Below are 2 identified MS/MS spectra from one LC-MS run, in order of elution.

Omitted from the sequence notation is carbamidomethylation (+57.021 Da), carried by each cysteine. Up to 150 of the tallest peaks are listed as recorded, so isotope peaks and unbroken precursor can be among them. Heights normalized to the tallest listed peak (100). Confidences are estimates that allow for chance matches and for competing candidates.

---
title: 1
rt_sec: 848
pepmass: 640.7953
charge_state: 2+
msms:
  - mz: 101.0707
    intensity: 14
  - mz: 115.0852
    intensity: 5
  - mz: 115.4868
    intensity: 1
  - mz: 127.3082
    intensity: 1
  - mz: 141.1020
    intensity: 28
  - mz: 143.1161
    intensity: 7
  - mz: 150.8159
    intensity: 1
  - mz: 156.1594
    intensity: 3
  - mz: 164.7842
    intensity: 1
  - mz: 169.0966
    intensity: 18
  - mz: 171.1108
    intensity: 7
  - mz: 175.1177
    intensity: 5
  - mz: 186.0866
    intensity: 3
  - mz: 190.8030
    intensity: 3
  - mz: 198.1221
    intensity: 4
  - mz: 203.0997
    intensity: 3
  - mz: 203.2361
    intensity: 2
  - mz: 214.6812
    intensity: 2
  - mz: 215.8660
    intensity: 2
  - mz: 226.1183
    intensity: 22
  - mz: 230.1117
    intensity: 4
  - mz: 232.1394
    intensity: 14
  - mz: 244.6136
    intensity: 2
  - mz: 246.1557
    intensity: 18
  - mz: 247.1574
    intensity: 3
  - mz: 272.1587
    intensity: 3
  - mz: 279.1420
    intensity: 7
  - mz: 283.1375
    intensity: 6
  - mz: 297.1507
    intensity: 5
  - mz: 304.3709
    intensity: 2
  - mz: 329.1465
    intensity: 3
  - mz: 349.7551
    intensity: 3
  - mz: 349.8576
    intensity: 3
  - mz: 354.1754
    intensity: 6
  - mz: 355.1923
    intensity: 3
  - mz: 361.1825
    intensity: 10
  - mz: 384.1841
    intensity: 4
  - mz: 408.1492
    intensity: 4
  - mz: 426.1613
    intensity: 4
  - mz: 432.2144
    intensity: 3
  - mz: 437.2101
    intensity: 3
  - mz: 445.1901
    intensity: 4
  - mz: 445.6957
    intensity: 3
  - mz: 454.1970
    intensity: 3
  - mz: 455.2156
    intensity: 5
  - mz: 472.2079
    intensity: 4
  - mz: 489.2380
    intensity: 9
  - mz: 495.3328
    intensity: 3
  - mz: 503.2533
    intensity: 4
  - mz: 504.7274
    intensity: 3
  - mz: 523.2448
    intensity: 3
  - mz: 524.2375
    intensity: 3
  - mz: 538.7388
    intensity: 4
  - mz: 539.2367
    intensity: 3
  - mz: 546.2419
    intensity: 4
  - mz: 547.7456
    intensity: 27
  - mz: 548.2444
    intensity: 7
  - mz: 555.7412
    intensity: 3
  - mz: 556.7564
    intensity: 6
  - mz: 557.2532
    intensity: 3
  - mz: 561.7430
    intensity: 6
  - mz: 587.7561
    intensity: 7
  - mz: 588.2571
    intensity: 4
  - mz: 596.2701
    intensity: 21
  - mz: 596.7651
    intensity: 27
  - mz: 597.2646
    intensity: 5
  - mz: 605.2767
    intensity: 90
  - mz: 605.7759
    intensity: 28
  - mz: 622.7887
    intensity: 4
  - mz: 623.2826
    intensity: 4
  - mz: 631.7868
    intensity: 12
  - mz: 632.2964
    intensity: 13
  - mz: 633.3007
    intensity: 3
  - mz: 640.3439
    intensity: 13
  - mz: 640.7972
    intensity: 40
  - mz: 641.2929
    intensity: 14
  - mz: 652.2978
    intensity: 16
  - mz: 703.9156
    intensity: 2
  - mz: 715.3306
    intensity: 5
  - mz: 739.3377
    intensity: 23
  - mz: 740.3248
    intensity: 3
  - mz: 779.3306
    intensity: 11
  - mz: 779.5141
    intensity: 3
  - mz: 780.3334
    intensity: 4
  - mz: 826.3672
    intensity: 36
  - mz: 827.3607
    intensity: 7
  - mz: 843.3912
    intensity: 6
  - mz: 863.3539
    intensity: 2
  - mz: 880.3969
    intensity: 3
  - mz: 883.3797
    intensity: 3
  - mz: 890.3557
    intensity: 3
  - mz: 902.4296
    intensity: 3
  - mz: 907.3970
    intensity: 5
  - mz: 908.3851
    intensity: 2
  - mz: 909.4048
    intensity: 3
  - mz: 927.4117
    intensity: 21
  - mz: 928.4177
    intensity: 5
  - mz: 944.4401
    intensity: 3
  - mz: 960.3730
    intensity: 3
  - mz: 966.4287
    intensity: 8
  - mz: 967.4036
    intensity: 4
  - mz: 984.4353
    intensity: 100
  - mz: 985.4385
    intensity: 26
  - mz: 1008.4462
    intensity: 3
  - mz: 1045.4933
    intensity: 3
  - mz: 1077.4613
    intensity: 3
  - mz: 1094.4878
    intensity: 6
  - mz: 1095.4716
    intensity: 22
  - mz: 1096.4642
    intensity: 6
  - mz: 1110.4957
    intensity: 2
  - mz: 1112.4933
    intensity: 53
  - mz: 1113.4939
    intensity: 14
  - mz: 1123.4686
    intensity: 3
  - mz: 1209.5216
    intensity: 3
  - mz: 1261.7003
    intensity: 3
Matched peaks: 101.0707: immonium Q, 141.1020: a_2, 169.0966: b_2, 175.1177: y_1, 186.0866: int(QG), 198.1221: int(PQ-CO), 226.1183: int(PQ), 232.1394: y_2, 279.1420: b_3-H2O, 283.1375: int(PQG), 297.1507: b_3, 354.1754: b_4, 361.1825: y_3, 384.1841: int(PQGT), 437.2101: b_5-H2O, 472.2079: y_4-NH3, 489.2380: y_4, 524.2375: b_6-H2O, 547.7456: y_10-H2O(2+), 548.2444: y_10-H2O(2+) M+1, 556.7564: y_10(2+), 557.2532: y_10(2+) M+1, 596.2701: y_11-H2O(2+), 596.7651: y_11-NH3(2+), 597.2646: y_11-NH3(2+) M+1, 605.2767: y_11(2+), 605.7759: y_11(2+) M+1, 631.7868: prec-H2O(2+), 640.7972: prec(2+), 641.2929: prec(2+) M+1, 652.2978: y_5, 739.3377: y_6, 826.3672: y_7, 909.4048: y_8-H2O, 927.4117: y_8, 928.4177: y_8 M+1, 966.4287: y_9-H2O, 967.4036: y_9-NH3, 984.4353: y_9, 985.4385: y_9 M+1, 1094.4878: y_10-H2O, 1095.4716: y_10-NH3, 1112.4933: y_10, 1113.4939: y_10 M+1
Peptide call: APQGTSSYQEGR
Reliability: very high

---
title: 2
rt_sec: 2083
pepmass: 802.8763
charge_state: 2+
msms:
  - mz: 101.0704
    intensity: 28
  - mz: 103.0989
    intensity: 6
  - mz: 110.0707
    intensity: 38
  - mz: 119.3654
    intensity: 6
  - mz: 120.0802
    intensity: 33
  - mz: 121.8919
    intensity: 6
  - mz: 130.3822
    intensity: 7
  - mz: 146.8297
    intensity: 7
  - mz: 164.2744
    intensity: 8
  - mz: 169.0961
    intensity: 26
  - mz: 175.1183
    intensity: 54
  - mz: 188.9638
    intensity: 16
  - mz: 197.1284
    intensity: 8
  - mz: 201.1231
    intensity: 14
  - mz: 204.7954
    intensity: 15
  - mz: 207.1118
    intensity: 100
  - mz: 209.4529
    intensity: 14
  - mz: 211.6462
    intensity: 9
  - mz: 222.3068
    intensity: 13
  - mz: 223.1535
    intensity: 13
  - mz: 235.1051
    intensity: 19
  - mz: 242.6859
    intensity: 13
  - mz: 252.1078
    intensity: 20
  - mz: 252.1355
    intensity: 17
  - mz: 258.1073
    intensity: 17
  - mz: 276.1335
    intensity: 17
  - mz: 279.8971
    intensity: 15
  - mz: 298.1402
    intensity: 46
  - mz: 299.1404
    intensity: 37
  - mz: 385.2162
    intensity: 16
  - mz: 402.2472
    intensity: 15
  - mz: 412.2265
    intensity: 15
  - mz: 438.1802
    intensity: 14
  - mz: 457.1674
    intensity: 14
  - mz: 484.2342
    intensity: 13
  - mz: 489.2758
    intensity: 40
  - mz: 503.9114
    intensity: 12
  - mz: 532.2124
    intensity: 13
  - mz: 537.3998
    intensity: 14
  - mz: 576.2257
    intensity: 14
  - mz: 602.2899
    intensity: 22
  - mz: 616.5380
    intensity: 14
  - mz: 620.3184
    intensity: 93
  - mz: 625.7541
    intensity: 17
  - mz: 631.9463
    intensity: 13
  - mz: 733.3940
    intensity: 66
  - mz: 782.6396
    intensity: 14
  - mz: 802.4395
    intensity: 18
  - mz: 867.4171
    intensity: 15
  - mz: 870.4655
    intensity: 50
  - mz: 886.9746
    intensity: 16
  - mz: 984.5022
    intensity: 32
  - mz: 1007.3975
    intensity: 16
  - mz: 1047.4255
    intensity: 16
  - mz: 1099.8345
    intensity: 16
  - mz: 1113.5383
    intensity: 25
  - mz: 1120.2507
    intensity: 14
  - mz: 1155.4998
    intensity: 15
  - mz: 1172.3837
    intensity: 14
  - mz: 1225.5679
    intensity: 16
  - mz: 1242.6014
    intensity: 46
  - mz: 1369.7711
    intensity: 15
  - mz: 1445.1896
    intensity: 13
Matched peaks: 101.0704: immonium Q, 110.0707: immonium H, 120.0802: immonium F, 175.1183: y_1, 207.1118: a_2, 235.1051: b_2, 252.1078: int(NH), 258.1073: int(QE), 276.1335: int(FQ), 385.2162: y_3-NH3, 402.2472: y_3, 484.2342: y_8-NH3(2+), 489.2758: y_4, 620.3184: y_5, 733.3940: y_6, 870.4655: y_7, 984.5022: y_8, 1113.5383: y_9, 1225.5679: y_10-NH3, 1242.6014: y_10
Peptide call: SFQEENHIMSNLR
Reliability: very high

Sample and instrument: Sample details: run type: standard. Fragmentation was done with HCD. No biological sample was used; the peptides were synthesised.